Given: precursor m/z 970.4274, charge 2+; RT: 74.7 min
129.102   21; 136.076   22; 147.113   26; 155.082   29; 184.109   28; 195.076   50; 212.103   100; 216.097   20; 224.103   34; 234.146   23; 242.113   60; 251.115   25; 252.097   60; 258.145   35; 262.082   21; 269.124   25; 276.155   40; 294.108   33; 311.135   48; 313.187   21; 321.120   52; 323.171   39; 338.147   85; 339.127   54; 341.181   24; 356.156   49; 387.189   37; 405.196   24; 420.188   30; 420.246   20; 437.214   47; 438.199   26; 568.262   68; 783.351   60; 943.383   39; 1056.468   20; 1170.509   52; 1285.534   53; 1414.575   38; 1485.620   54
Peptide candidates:
1. NPGSVAEN(+0.98)NLC(+57.02)SQYEEK | 0.95
2. NPGSVAENN(+0.98)LC(+57.02)SQYEEK | 0.05
Positional isomers that this scan does not fully resolve.
Calculated mass: 1938.8265 Da
Precursor error: +7.1 ppm
Matched intensity: 82%
Backbone bonds with an ion: 14 of 16
Protein: Interferon-induced GTP-binding protein Mx1 (MX1, P20591)
Location: 32-48
Species: Homo sapiens
Identified fragments (top candidate):
129.102	y1-H2O
136.076	immonium Y
147.113	y1
155.082	internal PG
184.109	a2
195.076	b2-NH3
212.103	b2
216.097	internal SQ
224.103	internal PGS-H2O
242.113	internal PGS
251.115	b3-H2O
252.097	b3-NH3
258.145	y2-H2O
269.124	b3
276.155	y2
338.147	b4-H2O
339.127	b4-NH3
341.181	internal PGSV
356.156	b4
387.189	y3-H2O
405.196	y3
437.214	b5-H2O
438.199	b5-NH3
568.262	y4
783.351	y6
943.383	y7
1056.468	y8
1170.509	y9
1285.534	y10
1414.575	y11
1485.620	y12

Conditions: Sampled organism(s): Homo sapiens. Conditions of this sample: material: breast tumour tissue (FFPE) spiked with super-SILAC mix. The digest was prepared with trypsin. Fragmentation was done with HCD.